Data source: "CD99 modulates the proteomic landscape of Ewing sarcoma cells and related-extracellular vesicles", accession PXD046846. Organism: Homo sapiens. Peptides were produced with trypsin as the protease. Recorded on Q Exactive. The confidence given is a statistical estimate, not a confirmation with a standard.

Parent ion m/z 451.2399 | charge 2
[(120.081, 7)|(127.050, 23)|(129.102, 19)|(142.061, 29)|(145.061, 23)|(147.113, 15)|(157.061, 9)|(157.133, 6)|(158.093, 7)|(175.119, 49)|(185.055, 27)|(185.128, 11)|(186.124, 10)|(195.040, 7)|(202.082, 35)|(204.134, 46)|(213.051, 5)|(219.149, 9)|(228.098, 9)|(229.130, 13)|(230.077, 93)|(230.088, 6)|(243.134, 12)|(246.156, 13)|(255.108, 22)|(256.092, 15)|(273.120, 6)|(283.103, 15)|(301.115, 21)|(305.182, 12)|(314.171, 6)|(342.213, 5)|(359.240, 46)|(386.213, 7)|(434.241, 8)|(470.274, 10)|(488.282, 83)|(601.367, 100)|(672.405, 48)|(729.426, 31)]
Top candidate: [+57.0215]-DGALELAR
Reliability: 0.65
Close rivals: D[+57.0215]GALELAR [0.25]
Protein match: Complement C3 (C3, Q2UVX4)
Protein positions: 739-746
Neutral mass: 900.465 Da
Labelled peaks, taking the likeliest candidate: 145.06 (a1); 157.13 (internal AL-CO); 158.09 (y1-NH3); 175.12 (y1); 185.13 (internal AL); 202.08 (a2); 229.13 (y2-NH3); 230.08 (b2); 243.13 (internal LE); 246.16 (y2); 273.12 (a3); 283.10 (b3-H2O); 301.12 (b3); 314.17 (internal ALE); 342.21 (y3-NH3); 359.24 (y3); 470.27 (y4-H2O); 488.28 (y4); 601.37 (y5); 672.41 (y6); 729.43 (y7)